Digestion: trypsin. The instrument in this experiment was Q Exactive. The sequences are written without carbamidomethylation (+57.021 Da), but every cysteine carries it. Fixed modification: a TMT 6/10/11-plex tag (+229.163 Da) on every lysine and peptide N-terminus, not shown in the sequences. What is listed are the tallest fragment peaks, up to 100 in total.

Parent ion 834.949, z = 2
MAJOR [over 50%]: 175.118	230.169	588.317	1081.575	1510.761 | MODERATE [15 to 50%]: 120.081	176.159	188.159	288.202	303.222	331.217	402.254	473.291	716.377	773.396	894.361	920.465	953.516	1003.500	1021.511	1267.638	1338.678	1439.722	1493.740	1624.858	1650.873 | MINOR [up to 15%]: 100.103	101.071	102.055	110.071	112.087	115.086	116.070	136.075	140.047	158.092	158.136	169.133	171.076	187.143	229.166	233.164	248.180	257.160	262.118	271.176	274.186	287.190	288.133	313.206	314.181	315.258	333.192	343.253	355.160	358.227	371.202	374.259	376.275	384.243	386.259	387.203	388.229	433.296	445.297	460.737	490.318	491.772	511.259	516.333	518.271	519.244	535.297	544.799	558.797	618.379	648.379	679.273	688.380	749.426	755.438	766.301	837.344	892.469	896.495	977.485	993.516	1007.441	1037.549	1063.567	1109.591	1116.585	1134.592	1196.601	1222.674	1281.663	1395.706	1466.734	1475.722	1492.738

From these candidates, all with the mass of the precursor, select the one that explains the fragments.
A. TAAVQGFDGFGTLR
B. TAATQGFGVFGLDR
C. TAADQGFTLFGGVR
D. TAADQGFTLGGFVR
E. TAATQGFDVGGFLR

The answer is TAADQGFTLFGGVR, option C. b and y ions matched to peaks: 8 for A, 7 for B, 23 for C, 21 for D and 10 for E.

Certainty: almost certain, 99%
Peak annotations: 101.071 [imm(Q)]; 112.087 [imm(R-NH3)]; 120.081 [imm(F)]; 158.092 [y1-NH3]; 175.118 [y1]; 230.169 [tag ion]; 257.160 [y2-NH3]; 262.118 [internal FGG]; 274.186 [y2]; 303.222 [a1]; 314.181 [y3-NH3]; 331.217 [b1]; 371.202 [y4-NH3]; 374.259 [a2]; 384.243 [b2-H2O]; 388.229 [y4]; 402.254 [b2]; 445.297 [a3]; 473.291 [b3]; 518.271 [y5-NH3]; 535.297 [y5]; 588.317 [b4]; 648.379 [y6]; 688.380 [a5]; 716.377 [b5]; 749.426 [y7]; 773.396 [b6]; 892.469 [a7]; 896.495 [y8]; 920.465 [b7]; 953.516 [y9]; 993.516 [a8]; 1003.500 [b8-H2O]; 1021.511 [b8]; 1063.567 [y10-H2O]; 1081.575 [y10]; 1116.585 [b9-H2O]; 1134.592 [b9]; 1196.601 [y11]; 1267.638 [y12]; 1281.663 [b10]; 1338.678 [b11]; 1395.706 [b12]